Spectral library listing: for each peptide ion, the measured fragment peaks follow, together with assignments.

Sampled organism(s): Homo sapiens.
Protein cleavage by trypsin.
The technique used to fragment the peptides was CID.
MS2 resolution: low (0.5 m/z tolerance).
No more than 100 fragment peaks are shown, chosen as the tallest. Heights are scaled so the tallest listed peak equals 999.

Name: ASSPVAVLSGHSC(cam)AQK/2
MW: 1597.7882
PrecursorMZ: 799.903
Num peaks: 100
266.19 78
339.28 67
346.47 81
353.11 89
355.03 69
356.03 48
367.22 49
379.09 63
385.56 48
407.22 125
424.16 118 b5-H2O
436.15 86
450.11 64
454.25 61
476.36 76
495.29 82 b6-H2O
504.27 76
506.18 190 y4
507.26 119
523.23 116
524.27 96
564.94 50
566.44 59
567.35 57
576.33 108 y5-NH3
577.20 63
593.32 306 y5
594.29 326 b7-H2O
595.26 68 b7-H2O 13C
596.06 62
613.22 80
619.43 60
636.28 83
639.98 74
648.36 54
667.02 329
667.74 66
668.75 98
669.36 97
677.58 589 y13++
678.47 117
679.36 75
704.11 63
708.27 129
712.27 152
718.98 72
721.04 390 y14++
721.99 87
725.51 133 b8
726.66 65 b8 13C
730.34 213 y6
731.38 76 y6 13C
736.06 70
737.16 49
745.28 58
746.24 48
750.41 86
751.36 64
754.08 47
755.26 62
761.51 87
763.62 176
764.72 237 y15++
766.34 48
769.31 102 y7-H2O
770.28 58
782.50 177
783.22 77
784.53 98
785.38 71
787.39 388 y7
788.30 159 y7 13C
791.13 598 parent-H2O++
792.20 259
834.62 50
838.22 48
874.41 704 y8
875.38 540
876.45 70
908.38 53
934.80 49
943.72 53
969.50 76 y9-H2O
970.47 118 y9-NH3
987.49 999 y9
988.47 649 y9 13C
989.39 104
1006.45 87 b11
1007.59 66 b11 13C
1086.57 310 y10
1087.57 228 y10 13C
1094.55 66
1157.57 294 y11
1158.54 92 y11 13C
1256.74 62 y12
1271.52 47
1324.66 72 b14
1354.82 64
1453.78 90
1454.86 54
ID confidence: near certain, 99%

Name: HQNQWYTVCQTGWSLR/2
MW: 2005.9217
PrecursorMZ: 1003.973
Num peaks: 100
618.34 124 y5
621.28 80
634.33 73
672.48 114
694.26 131 b5
695.28 91
698.36 73
719.47 105 y6
720.50 75
730.82 72
759.33 73
769.39 76
786.29 76
787.45 127
792.42 73
809.41 218
830.38 113 y7-NH3
831.55 77 y7-NH3 13C
840.43 77 b6-NH3
847.33 213 y7
855.21 78
857.37 194 b6
858.39 130 b6 13C
876.44 114
895.89 88
897.59 129
915.45 146
916.21 130
925.09 115
927.02 99
928.44 81
933.48 372
940.38 170 b7-H2O
941.45 119 b7-H2O 13C
942.78 75
947.55 97
949.22 88
950.41 543 y8
951.49 236 y8 13C
953.85 108
956.58 96
958.46 110 b7
966.19 74
968.33 96
969.16 84
982.37 179
983.14 226
984.20 76
986.31 350
986.96 397
989.72 145
992.35 122
995.46 274
1018.27 127
1023.79 88
1026.27 79
1039.51 74 b8-H2O
1043.53 106
1049.53 155 y9
1050.45 76 y9 13C
1057.43 145 b8
1058.53 77 b8 13C
1074.76 105
1093.34 135
1125.80 102
1137.77 88
1139.28 175
1150.50 432 y10
1151.53 273 y10 13C
1181.90 78
1195.00 187
1195.80 580
1196.67 140
1198.06 78
1199.54 155
1203.53 166
1204.67 316
1205.71 168
1221.60 999
1222.65 224
1253.61 83
1255.27 76
1261.88 792
1262.79 160
1291.59 118
1306.56 71
1310.97 82
1311.79 185
1313.56 321 y11
1314.61 252 y11 13C
1362.32 125
1368.59 286
1499.61 105 y12
1500.71 235
1582.71 94
1627.67 95 y13
1628.75 129
1741.77 164 y14
1742.77 243
1747.71 82
ID confidence: near certain, 99%